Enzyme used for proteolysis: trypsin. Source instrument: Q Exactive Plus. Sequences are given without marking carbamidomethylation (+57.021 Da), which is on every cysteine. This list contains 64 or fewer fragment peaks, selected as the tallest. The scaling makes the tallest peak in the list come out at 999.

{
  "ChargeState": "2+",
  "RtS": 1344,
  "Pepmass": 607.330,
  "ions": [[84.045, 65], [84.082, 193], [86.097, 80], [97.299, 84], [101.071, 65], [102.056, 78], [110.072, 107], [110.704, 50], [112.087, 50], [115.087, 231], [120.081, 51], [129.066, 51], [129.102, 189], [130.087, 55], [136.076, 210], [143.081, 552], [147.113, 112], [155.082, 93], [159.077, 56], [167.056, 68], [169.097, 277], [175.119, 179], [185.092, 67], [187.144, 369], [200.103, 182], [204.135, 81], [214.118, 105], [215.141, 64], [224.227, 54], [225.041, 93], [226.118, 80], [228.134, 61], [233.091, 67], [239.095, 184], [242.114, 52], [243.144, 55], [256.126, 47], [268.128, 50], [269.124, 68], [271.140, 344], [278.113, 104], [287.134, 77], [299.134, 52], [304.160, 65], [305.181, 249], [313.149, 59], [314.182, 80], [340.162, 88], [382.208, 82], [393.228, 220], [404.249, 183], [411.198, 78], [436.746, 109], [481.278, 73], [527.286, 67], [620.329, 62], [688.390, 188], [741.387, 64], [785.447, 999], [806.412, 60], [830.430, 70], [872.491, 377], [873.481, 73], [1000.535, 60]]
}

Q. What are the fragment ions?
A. 84.05 [imm. Q-17]; 84.08 [imm. K-17]; 101.07 [imm. Q]; 115.09 [a2]; 129.07 [AG internal]; 129.10 [y1-18]; 130.09 [y1-17]; 143.08 [b2]; 147.11 [y1]; 155.08 [PG internal]; 159.08 [AS internal]; 185.09 [SP internal]; 200.10 [AAG internal]; 204.14 [y2]; 214.12 [b3]; 228.13 [QV internal]; 242.11 [SPG internal]; 243.14 [a4]; 256.13 [ASP internal]; 271.14 [b4]; 287.13 [AGAS internal]; 305.18 [y3]; 313.15 [GASP internal]; 382.21 [PGQV internal]; 393.23 [y8^2]; 404.25 [y4]; 411.20 [b6-18]; 436.75 [y9^2]; 481.28 [PGQVV internal]; 527.29 [y12-18^2]; 688.39 [y7]; 785.45 [y8]; 872.49 [y9]; 1000.54 [y11]

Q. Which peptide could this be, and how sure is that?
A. AAAGASPGQVVTGK - 99%

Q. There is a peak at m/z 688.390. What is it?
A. m/z 688.390 is due to y7, that is, the last 7 residues (GQVVTGK), charge 1+.

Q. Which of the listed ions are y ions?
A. y1, y2, y3, y4, y7, y8, y9 and y11.